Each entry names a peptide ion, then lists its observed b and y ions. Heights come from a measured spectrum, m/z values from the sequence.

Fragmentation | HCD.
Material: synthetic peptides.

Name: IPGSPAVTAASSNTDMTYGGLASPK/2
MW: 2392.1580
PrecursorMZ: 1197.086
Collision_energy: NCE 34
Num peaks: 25
147.113 34 y1
244.166 90 y2
268.166 73 b3
331.198 80 y3
355.198 56 b4
402.235 26 y4
523.287 33 b6
572.340 27 y6
622.356 26 b7
629.362 56 y7
792.425 47 y8
865.478 16 b10
893.473 28 y9
1019.991 22 y21(2+)
1024.513 40 y10
1139.540 22 y11
1140.544 47 y24(2+)
1153.585 22 b13
1240.588 27 y12
1354.631 18 y13
1441.663 35 y14
1528.695 69 y15
1599.732 70 y16
1670.769 47 y17
1771.817 100 y18

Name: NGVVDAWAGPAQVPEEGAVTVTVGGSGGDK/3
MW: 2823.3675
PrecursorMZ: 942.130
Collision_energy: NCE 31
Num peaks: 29
147.113 16 y1
172.072 4 b2
262.140 7 y2
319.161 13 y3
370.208 3 b4
376.183 14 y4
463.215 16 y5
520.236 48 y6
556.273 8 b6
577.258 100 y7
676.326 43 y8
731.855 1 y16(2+)
777.374 72 y9
780.381 34 y17(2+)
813.389 4 b8
829.915 4 y18(2+)
876.442 42 y10
967.463 1 b10
977.490 92 y11
977.989 3 y21(2+)
1006.500 3 y22(2+)
1042.019 1 y23(2+)
1076.558 34 y12
1147.595 6 y13
1204.617 28 y14
1327.159 1 y28(2+)
1333.659 19 y15
1462.702 2 y16
1559.755 48 y17

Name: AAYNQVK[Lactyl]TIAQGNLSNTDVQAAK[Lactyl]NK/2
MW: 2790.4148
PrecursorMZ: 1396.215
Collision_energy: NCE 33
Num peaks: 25
261.156 46 y2
306.145 15 b3
420.188 24 b4
461.272 75 y3
532.309 70 y4
548.246 46 b5
603.346 100 y5
647.315 46 b6
731.405 77 y6
830.418 14 y15(2+)
830.473 67 y7
847.431 27 b7
945.500 44 y8
948.479 29 b8
1046.548 30 y9
1061.563 18 b9
1160.591 37 y10
1247.623 55 y11
1360.696 18 y24(2+)
1360.707 18 y12
1474.750 15 y13
1531.771 65 y14
1659.830 14 y15
1730.867 60 y16
1944.999 17 y18